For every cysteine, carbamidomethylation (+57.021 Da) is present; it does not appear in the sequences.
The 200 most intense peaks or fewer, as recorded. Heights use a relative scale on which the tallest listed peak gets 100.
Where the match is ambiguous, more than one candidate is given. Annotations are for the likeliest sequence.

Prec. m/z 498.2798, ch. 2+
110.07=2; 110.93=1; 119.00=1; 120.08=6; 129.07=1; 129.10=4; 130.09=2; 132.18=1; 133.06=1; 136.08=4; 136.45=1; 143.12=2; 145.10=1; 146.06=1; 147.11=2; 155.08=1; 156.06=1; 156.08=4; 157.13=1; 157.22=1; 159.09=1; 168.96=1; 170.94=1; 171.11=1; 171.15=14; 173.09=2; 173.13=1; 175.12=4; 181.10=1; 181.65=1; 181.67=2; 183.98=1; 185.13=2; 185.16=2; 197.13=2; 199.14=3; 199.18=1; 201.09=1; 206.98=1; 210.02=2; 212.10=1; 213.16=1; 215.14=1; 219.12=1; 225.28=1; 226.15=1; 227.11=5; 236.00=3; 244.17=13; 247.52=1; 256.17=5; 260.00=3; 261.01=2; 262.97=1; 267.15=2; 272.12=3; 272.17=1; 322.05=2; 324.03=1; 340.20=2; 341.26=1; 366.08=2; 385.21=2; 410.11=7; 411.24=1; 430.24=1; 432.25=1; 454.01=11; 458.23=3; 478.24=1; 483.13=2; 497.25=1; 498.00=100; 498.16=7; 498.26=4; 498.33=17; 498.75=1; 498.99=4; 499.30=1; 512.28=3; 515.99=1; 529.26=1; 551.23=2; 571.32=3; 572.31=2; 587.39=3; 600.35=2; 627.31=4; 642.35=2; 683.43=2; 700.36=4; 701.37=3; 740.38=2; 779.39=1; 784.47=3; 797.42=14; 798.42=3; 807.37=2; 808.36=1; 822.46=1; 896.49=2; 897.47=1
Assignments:
  110.07 immonium H
  156.08 y1+
  171.15 a2+
  199.14 b2+
  227.11 y2+
  256.17 b3+
  340.20 y3+
  385.21 int VGLD
  411.24 y4+
  512.28 y5+
  627.31 y6+
  797.42 y8+
  798.42 y8+ 13C
  822.46 b9-H2O+
  896.49 y9+
Possible peptides: {"VVGLDTAIAH": "99%"}
Modified residues: none
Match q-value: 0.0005
Protein match: (3R)-hydroxyacyl-ACP dehydratase subunit HadB (hadB, I6WYY7)
Protein's organism: Mycobacterium tuberculosis
Observed mass: 994.545 Da

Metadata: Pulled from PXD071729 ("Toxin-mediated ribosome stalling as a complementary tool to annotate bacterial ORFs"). Sample: Mycobacterium tuberculosis H37Rv. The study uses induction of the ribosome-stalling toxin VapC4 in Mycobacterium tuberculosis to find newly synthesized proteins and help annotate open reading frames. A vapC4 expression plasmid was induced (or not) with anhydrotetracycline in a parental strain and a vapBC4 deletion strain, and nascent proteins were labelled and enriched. Protease used: trypsin. Instrument = Orbitrap Eclipse.